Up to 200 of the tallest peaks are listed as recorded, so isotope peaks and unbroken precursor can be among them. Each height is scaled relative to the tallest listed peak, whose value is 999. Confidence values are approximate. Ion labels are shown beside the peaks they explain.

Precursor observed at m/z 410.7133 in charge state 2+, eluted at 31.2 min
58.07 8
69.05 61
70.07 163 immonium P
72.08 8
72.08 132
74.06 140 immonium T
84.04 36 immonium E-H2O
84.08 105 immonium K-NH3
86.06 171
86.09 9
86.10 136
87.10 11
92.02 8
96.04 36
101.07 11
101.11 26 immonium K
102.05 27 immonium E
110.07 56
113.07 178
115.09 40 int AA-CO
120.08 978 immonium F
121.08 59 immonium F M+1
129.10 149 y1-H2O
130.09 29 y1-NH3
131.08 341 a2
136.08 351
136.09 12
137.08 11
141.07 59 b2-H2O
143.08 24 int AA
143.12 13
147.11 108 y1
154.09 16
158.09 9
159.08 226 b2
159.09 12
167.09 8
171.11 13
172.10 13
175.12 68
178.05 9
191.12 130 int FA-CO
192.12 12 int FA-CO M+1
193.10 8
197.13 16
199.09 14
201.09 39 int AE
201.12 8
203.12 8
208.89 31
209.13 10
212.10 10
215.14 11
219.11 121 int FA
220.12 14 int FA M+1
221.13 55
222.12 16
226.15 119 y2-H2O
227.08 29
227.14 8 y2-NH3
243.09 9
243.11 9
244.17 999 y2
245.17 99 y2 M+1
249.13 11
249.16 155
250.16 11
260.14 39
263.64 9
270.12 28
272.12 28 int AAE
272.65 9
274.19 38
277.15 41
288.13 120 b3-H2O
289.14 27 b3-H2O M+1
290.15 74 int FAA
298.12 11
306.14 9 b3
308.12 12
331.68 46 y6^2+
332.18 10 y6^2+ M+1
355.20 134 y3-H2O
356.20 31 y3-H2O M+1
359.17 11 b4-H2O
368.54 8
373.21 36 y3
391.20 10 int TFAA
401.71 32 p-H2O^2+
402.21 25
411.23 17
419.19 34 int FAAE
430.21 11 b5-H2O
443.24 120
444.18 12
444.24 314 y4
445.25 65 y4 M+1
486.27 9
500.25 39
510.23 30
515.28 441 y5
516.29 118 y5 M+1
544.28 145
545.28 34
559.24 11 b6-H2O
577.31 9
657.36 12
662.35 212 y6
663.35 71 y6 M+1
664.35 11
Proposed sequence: GTFAAEPK
Conf.: 0.99
Modifications: none
Chemical formula: C37H57N9O12
Monoisotopic mass: 819.4127 Da
Cleavages seen: 6 of 7
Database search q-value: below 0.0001
Source protein: GntR family transcriptional regulator (RAM_44055, A0A9R0UDY9)
Protein positions: 81-88
Taxon: Amycolatopsis mediterranei
Residues whose order the peaks leave open: G1-T2

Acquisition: In terms of species, the sample is from Amycolatopsis mediterranei S699. Experimental condition: material: cells. The protease here was trypsin. Spectrometer: Q Exactive.